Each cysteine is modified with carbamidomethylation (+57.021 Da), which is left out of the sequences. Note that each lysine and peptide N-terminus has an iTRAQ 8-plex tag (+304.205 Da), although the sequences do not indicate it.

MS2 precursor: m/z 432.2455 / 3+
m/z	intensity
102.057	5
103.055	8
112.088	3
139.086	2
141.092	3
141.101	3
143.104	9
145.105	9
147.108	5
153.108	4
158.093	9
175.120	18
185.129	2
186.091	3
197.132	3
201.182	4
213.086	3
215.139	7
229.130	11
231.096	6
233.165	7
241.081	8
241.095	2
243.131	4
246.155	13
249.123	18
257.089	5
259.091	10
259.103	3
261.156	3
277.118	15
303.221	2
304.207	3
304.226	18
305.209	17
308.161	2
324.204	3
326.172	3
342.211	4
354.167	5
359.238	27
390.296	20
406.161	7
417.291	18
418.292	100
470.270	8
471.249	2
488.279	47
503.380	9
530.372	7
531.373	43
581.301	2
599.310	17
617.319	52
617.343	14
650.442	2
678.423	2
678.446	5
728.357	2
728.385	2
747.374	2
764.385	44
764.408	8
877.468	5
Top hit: IYPEELAR, probability 99%
Mods: only the fixed ones | Calculated monoisotopic mass: 1293.7236 Da | Precursor mass error: -6.9 ppm | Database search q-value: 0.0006
Explained peaks:
175.120: y1
246.155: y2
359.238: y3
488.279: y4
617.319: y5
418.292: b1
678.423: b3
158.093: y1-NH3
229.130: y2-NH3
342.211: y3-NH3
470.270: y4-H2O
471.249: y4-NH3
599.310: y5-H2O
390.296: a1
185.129: int. LA
215.139: int. EL-CO
231.096: int. EE-CO
241.081: int. EE-H2O
243.131: int. EL
259.091: int. EE
112.088: Imm-R-NH3
305.209: tag ion

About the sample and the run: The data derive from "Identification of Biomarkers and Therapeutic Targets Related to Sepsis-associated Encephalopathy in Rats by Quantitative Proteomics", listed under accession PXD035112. The sample was obtained from Rattus norvegicus. Sample details: strain: Sprague-Dawley; material: whole brain tissue; time: 24 h after surgery; mixed groups: cecal ligation and puncture sepsis and sham surgery. The proteins had been digested by trypsin. MS/MS acquired on TripleTOF 5600.